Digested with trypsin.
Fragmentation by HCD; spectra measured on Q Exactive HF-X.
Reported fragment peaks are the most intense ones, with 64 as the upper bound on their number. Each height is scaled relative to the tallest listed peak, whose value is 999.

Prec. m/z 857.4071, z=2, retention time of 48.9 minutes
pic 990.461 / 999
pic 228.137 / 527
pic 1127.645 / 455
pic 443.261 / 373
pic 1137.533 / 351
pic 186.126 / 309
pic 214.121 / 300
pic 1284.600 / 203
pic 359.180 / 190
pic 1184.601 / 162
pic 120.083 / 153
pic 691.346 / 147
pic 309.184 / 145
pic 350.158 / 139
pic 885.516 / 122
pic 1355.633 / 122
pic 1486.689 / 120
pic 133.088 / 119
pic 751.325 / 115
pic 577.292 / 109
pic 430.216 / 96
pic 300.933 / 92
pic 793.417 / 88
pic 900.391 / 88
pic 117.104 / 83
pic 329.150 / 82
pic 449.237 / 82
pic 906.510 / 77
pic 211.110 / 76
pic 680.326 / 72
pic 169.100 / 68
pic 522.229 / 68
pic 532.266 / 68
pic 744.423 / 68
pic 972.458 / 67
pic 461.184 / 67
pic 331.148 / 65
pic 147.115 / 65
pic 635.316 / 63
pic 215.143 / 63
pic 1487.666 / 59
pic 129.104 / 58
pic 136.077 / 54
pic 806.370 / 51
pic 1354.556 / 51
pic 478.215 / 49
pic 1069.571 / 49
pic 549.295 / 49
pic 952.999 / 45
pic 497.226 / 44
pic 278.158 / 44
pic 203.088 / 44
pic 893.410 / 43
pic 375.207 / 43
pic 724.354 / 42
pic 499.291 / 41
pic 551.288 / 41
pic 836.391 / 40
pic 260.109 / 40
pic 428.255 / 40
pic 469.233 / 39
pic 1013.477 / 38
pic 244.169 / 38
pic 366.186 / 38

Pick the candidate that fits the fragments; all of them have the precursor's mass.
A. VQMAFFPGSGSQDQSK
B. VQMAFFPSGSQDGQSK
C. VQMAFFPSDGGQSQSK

The answer is C.

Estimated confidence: 0.99
Peak identities:
  120.083 immonium F
  129.104 y1-H2O
  147.115 y1
  203.088 int. MA
  211.110 b2-NH3
  228.137 b2
  260.109 int. QM
  331.148 int. QMA
  350.158 int. MAF
  359.180 b3
  366.186 int. AFF
  430.216 b4
  449.237 y4
  478.215 int. QMAF
  497.226 int. MAFF
  549.295 a5
  577.292 b5
  691.346 y7
  724.354 b6
  806.370 y8
  893.410 y9
  972.458 y10-H2O
  990.461 y10
  1137.533 y11
  1284.600 y12
  1355.633 y13
  1486.689 y14